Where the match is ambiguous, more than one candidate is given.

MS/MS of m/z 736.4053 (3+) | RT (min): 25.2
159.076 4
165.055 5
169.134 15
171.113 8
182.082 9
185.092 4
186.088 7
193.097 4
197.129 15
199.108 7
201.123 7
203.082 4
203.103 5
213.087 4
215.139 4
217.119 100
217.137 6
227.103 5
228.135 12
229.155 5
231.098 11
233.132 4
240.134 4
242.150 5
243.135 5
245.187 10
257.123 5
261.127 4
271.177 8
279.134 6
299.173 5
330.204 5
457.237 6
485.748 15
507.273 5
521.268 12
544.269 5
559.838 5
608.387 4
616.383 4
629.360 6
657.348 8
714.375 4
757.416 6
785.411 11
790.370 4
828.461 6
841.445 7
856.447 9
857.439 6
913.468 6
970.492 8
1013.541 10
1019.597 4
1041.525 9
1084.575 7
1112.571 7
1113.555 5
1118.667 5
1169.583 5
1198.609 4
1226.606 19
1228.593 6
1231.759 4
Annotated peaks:
217.119 y2 +PT
330.204 y3 +L
608.387 b5
1019.597 b10
1118.667 b11 +V
559.838 b11++
1231.759 b12 +I
616.383 b12++
841.445 b16++
199.108 y2-H2O
Plausible peptides: {"KTHLKGPTGVVIGYDDPVLPT": "90%"}
Mods: none | Explained intensity: 28% | Bonds covered: 7 of 20 | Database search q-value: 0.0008 | Protein: Multifunctional fusion protein (rplJL, A0A0K2G9H7) | Organism: Nitrospira moscoviensis | Cleavage: one end was not made by the enzyme | Residues whose order the peaks leave open: K1-K5, G6-V10, G13-D16, P17-V18, P20-T21

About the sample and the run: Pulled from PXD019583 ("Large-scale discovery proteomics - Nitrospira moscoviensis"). The biological source of the sample is Nitrospira moscoviensis. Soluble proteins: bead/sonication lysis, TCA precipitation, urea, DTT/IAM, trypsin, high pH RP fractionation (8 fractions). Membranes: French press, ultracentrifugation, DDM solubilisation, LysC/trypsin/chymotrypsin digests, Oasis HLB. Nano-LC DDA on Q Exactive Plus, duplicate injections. Sample conditions: strain: M-1; genome: NZ_CP011801.1; material: cells; medium: NOB mineral salts medium with nitrite; setting: membrane bioreactor, steady state; extract: membrane protein fraction (DDM solubilised). enzyme=chymotrypsin.